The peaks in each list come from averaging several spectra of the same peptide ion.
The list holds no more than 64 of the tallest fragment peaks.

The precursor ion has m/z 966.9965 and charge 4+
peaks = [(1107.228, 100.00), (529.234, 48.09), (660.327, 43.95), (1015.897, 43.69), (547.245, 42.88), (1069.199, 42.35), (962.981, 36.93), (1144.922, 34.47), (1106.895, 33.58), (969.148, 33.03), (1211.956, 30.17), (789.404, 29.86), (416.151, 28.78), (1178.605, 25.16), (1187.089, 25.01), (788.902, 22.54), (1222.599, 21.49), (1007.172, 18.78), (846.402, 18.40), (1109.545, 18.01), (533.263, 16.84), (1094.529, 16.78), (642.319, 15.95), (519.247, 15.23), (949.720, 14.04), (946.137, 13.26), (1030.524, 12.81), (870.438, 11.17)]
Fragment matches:
m/z 788.90: y14²⁺
m/z 870.44: y15²⁺ +Y
m/z 962.98: y17²⁺ +GQ
m/z 642.32: y17³⁺
m/z 1007.17: y28³⁺
m/z 1069.20: y29³⁺ +W
m/z 1106.90: y30³⁺ +I
m/z 1211.96: y33³⁺ +TTI
m/z 547.25: b5
m/z 660.33: b6 +I
m/z 846.40: b7 +W
m/z 1030.52: b9 +IA
m/z 416.15: b4-H2O
m/z 529.23: b5-H2O
m/z 519.25: a5
m/z 789.40: y14²⁺ isotope
m/z 1107.23: y30³⁺ isotope
Leading candidate: AC[+57.0215]TTIIWIASALHAAVNFGQYPYAGYLPNRPSVSR, probability 0.90
Modifications: carbamidomethylation on C2
Explained intensity: 68%
Order taken from the database: A1-C2, T3-I5, I8-A9, S10-F18, G19-Q20, P22-R35

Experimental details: The sample under study is from Zea mays. Note that fragmentation was by CID.